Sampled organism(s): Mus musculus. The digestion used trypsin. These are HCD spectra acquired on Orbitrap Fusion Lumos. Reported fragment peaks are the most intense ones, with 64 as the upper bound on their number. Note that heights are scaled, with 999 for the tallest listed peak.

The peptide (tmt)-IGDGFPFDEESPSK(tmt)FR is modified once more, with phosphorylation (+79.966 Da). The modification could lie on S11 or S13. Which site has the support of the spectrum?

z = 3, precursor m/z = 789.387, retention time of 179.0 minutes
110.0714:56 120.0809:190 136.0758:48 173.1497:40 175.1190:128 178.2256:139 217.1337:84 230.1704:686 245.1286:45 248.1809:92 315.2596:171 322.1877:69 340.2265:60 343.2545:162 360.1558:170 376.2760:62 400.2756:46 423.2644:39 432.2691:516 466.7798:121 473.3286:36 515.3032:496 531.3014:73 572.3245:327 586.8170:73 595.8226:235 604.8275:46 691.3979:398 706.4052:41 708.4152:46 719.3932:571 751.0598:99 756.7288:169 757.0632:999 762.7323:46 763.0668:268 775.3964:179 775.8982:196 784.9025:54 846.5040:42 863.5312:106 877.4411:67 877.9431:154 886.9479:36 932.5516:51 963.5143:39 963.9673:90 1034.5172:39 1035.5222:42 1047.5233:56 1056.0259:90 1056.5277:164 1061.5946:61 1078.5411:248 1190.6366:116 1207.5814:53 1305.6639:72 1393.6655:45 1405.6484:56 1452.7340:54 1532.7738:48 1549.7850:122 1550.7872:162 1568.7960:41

site: S11 | peptide: (tmt)-IGDGFPFDEES(ph)PSK(tmt)FR. Modification at S11 explains y5^2 at 432.2691 and y5 at 863.5312; modification at S13 does not.

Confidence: 99%
Fragment assignments:
* 120.0809 = immonium F
* 175.1190 = y1
* 217.1337 = int(FP-CO)
* 230.1704 = whole tag
* 245.1286 = int(FP)
* 315.2596 = a1
* 322.1877 = y2
* 340.2265 = y3^2
* 343.2545 = b1
* 360.1558 = int(PFD)
* 400.2756 = b2
* 423.2644 = y5-H2O^2
* 432.2691 = y5^2
* 466.7798 = y6-H3PO4^2
* 515.3032 = b3
* 531.3014 = y7-H3PO4^2
* 572.3245 = b4
* 595.8226 = y8-H3PO4^2
* 691.3979 = a5
* 719.3932 = b5
* 756.7288 = p-H3PO4^3
* 775.3964 = y11-H3PO4^2
* 775.8982 = y11-H3PO4^2 13C
* 846.5040 = y5-NH3
* 863.5312 = y5
* 877.4411 = y13-H3PO4^2
* 932.5516 = y6-H3PO4
* 963.5143 = b7
* 1061.5946 = y7-H3PO4
* 1078.5411 = b8
* 1190.6366 = y8-H3PO4
* 1207.5814 = b9
* 1305.6639 = y9-H3PO4
* 1405.6484 = b11-H3PO4
* 1452.7340 = y10-H3PO4
* 1549.7850 = y11-H3PO4
* 1550.7872 = y11-H3PO4 13C